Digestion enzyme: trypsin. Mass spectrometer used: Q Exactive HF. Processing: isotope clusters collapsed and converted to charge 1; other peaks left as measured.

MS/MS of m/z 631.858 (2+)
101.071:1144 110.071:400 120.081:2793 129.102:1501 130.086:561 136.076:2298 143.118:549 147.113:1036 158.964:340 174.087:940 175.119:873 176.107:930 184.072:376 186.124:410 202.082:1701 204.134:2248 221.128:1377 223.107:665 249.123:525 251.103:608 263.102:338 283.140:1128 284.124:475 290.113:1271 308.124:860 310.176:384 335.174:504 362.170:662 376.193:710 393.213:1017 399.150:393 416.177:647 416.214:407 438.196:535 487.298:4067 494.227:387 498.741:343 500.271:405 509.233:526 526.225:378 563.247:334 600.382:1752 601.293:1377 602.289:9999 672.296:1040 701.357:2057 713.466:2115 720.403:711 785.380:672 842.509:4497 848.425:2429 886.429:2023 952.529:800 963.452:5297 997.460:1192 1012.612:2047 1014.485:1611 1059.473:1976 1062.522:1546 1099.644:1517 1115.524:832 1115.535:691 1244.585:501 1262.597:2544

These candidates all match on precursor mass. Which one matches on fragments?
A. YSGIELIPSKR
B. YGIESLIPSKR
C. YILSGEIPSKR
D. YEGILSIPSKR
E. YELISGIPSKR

Answer: A (YSGIELIPSKR). Matched fragment ions of the b and y series: 9 for A, 5 for B, 4 for C, 4 for D and 4 for E.

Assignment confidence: 0.99
Assignments: 136.08 [imm(Y)]; 175.12 [y1]; 223.11 [a2]; 251.10 [b2]; 290.11 [b3-18]; 308.12 [b3]; 487.30 [y4]; 600.38 [y5]; 713.47 [y6]; 842.51 [y7]; 1012.61 [y9]; 1099.64 [y10]